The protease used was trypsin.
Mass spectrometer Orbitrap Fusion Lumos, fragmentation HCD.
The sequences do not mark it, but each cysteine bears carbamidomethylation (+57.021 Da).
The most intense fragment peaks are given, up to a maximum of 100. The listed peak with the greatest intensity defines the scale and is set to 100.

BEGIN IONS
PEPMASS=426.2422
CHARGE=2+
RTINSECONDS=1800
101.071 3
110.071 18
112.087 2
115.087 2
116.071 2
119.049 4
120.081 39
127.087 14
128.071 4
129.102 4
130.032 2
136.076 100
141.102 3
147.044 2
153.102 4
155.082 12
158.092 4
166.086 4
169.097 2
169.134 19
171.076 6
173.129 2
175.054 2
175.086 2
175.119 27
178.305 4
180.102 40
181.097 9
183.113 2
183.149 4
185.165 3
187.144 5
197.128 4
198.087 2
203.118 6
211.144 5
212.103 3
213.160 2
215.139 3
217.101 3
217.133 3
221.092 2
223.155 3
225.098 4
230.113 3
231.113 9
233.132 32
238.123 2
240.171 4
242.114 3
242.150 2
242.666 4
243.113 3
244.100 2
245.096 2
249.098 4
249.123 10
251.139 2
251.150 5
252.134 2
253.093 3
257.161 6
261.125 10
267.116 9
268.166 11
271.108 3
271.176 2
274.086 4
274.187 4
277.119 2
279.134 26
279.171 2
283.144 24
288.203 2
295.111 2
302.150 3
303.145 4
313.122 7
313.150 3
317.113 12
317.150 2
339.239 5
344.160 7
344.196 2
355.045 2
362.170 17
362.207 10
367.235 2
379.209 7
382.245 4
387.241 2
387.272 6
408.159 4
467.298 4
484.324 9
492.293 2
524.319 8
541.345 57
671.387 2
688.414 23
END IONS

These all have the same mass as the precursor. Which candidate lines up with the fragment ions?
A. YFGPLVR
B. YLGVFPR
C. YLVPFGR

Answer A: YFGPLVR.

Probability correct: 0.99
Fragment matches: {"y1": 175.119, "y2": 274.187, "y3": 387.272, "y4": 484.324, "y4++": 242.666, "y5": 541.345, "y5++": 271.176, "y6": 688.414, "y1-NH3": 158.092, "y2-NH3": 257.161, "y4-NH3": 467.298, "y5-NH3": 524.319, "y6-NH3": 671.387, "a2": 283.144, "int(GP-CO)": 127.087, "int(GP)": 155.082, "int(PL-CO)": 183.149, "int(LV-CO)": 185.165, "int(PL)": 211.144, "int(LV)": 213.160, "int(GPL)": 268.166, "int(FGP)": 302.150, "int(GPLV)": 367.235, "R-NH3 immonium": 112.087, "F immonium": 120.081, "Y immonium": 136.076}